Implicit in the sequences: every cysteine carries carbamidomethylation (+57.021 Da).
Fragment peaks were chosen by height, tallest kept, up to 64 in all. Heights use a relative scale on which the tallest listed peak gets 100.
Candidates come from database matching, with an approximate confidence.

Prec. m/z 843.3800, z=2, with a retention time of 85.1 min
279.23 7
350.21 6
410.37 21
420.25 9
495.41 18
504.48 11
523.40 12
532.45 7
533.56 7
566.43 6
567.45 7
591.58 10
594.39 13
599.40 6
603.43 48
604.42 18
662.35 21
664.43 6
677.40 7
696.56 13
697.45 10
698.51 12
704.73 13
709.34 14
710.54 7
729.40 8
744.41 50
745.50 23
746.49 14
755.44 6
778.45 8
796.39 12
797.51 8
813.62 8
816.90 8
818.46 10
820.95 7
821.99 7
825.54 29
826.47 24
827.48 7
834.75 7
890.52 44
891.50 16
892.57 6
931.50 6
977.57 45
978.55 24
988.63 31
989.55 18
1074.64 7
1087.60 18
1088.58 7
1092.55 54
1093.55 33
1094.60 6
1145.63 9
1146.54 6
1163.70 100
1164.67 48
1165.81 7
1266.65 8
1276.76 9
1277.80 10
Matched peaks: 279.23: b(2); 420.25: y(4); 523.40: b(4); 533.56: y(5); 566.43: a(5); 594.39: b(5); 664.43: y(6); 709.34: b(6); 710.54: b(6) isotope; 778.45: b(7)-H2O; 796.39: b(7); 890.52: y(8); 891.50: y(8) isotope; 977.57: y(9); 978.55: y(9) isotope; 1074.64: y(10)-H2O; 1092.55: y(10); 1093.55: y(10) isotope; 1145.63: y(11)-H2O; 1163.70: y(11); 1164.67: y(11) isotope; 1266.65: b(11); 1276.76: y(12)
Assignment: YDMIADSPEMIAAMK (secure, 99%)
Modified residues: none
Molecular formula: C72H116N16O24S3
Mass error: -3.3 ppm
Matched intensity: 47%
Cleavages seen: 9 of 14
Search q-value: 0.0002
Organism: Myxococcus xanthus
Observed mass: 1684.745 Da

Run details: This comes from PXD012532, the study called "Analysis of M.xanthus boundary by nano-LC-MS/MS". Source species: Myxococcus xanthus DK 1622. Sample conditions: strain: DK1622; material: colony cells from interaction zone; medium: CTT agar (1.5%); pairing: wild type with wild type (non-boundary); genotype: wild type. Protein digestion was performed with trypsin. Precursors were fragmented using CID; instrument: LTQ Orbitrap Velos. MS2 resolution: low (0.5 m/z tolerance).